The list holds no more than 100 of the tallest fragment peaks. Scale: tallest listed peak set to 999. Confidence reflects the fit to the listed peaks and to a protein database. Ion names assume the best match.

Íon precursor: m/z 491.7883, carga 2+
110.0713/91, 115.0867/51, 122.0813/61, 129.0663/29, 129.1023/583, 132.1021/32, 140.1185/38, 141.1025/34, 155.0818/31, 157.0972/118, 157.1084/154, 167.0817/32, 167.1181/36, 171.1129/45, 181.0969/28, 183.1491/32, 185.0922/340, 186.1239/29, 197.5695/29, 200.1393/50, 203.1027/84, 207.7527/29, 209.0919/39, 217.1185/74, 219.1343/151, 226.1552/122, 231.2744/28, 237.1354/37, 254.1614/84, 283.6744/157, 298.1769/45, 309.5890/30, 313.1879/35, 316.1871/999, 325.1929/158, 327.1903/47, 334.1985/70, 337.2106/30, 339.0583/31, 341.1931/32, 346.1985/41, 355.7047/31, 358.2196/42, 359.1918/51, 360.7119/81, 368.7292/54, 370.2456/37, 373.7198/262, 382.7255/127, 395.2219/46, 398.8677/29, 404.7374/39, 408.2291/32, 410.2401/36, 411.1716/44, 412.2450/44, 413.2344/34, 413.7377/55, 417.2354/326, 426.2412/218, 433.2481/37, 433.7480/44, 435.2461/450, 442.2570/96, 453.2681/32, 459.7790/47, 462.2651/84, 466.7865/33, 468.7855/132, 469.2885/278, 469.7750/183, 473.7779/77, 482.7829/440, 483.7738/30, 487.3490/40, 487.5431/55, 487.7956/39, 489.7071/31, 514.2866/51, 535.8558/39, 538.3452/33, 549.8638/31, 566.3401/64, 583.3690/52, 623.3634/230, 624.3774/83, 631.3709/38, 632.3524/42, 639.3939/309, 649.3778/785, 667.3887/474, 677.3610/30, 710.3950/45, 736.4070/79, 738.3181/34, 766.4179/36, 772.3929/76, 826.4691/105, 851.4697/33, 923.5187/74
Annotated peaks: 316.1871 -> y3, 649.3778 -> b6-H2O, 667.3887 -> b6, 482.7829 -> p-H2O^2+, 185.0922 -> PS internal, 417.2354 -> y4, 639.3939 -> a6, 469.2885 -> b4, 373.7198 -> b7-H2O^2+, 426.2412 -> b8^2+, 325.1929 -> b6-H2O^2+, 283.6744 -> b5^2+, 219.1343 -> y2, 382.7255 -> b7^2+, 226.1552 -> KP internal, 157.0972 -> PS-CO internal, 826.4691 -> y8, 254.1614 -> b2, 624.3774 -> y6-H2O, 334.1985 -> b6^2+, 566.3401 -> b5, 413.7377 -> y8^2+, 514.2866 -> y5, 298.1769 -> y3-H2O, 237.1354 -> b2-NH3, 410.2401 -> PSKP internal, 313.1879 -> PSK internal, 851.4697 -> b8, 538.3452 -> a5, 167.0817 -> PS-H2O internal, 341.1931 -> b3, 132.1021 -> y1
Best candidate: RPSKPTPSL - very high
Modifications: none
Theoretical neutral mass: 981.5607 Da
Error: +1.3 ppm
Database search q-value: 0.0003
Species: Homo sapiens

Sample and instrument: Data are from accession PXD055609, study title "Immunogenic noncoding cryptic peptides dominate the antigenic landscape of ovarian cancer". The biological material was derived from Homo sapiens. Tumor tissue or ascites cells lysed in detergent buffer, precleared on Protein A-Sepharose, HLA class I-peptide complexes immunoaffinity-enriched, peptides eluted with 1% TFA and C18 stage-tip purified; LC-MS/MS on Orbitrap Eclipse, searched against RNA-seq-derived noncoding database. Conditions of this sample: clinical group: metastatic ovarian cancer; extract: HLA class I immunopeptidome. The peptides were not produced by a protease digestion step. Fragmentation by HCD; spectra measured on Orbitrap Eclipse.